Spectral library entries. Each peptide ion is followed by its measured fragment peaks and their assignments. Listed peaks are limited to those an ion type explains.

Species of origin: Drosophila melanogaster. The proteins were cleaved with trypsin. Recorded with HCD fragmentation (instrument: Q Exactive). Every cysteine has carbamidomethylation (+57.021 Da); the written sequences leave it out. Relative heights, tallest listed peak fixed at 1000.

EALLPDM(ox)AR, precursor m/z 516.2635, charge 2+
	102.055=249 [a(1)+]
	173.092=351 [a(2)+]
	175.119=191 [y(1)+]
	183.077=192 [b(2)-H2O+]
	201.087=575 [b(2)+]
	303.139=125 [y(5)++]
	314.170=170 [b(3)+]
	326.170=106 [int LPD]
	329.192=338 [y(3)-CH4SO+]
	393.190=109 [y(3)+]
	541.273=1000 [y(5)-CH4SO+]
	605.273=385 [y(5)+]
	654.357=168 [y(6)-CH4SO+]
Probability: 98%

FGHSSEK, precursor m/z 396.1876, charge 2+
	102.055=74 [E immonium]
	110.072=839 [H immonium]
	120.081=1000 [F immonium]
	129.102=556 [y(1)-H2O+]
	130.086=370 [y(1)-NH3+]
	147.113=327 [y(1)+]
	167.093=99 [int GH-CO]
	177.102=51 [a(2)+]
	195.088=338 [int GH]
	225.098=116 [int HS]
	258.143=78 [y(2)-H2O+]
	264.108=47 [int GHS-H2O]
	282.118=63 [int GHS]
	285.135=41 [y(5)-H2O++]
	294.143=54 [y(5)++]
	342.160=54 [b(3)+]
	363.187=54 [y(3)+]
	450.222=190 [y(4)+]
	644.299=57 [y(6)+]
Probability: 99%

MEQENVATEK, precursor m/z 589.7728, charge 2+
	101.071=403 [Q immonium]
	102.055=359 [E immonium]
	104.053=1000 [M immonium]
	129.102=601 [y(1)-H2O+]
	130.086=542 [y(1)-NH3+]
	147.112=575 [y(1)+]
	226.082=217 [int EN-H2O]
	231.097=916 [int TE]
	233.095=792 [a(2)+]
	240.097=380 [int EQ-H2O]
	244.091=220 [int EN]
	258.109=271 [int EQ]
	258.144=325 [y(2)-H2O+]
	261.089=377 [b(2)+]
	276.156=292 [y(2)+]
	377.203=570 [y(3)+]
	430.230=216 [y(4)-H2O+]
	448.240=683 [y(4)+]
	547.304=269 [y(5)+]
	661.352=306 [y(6)+]
	918.438=178 [y(8)+]
Probability: 99%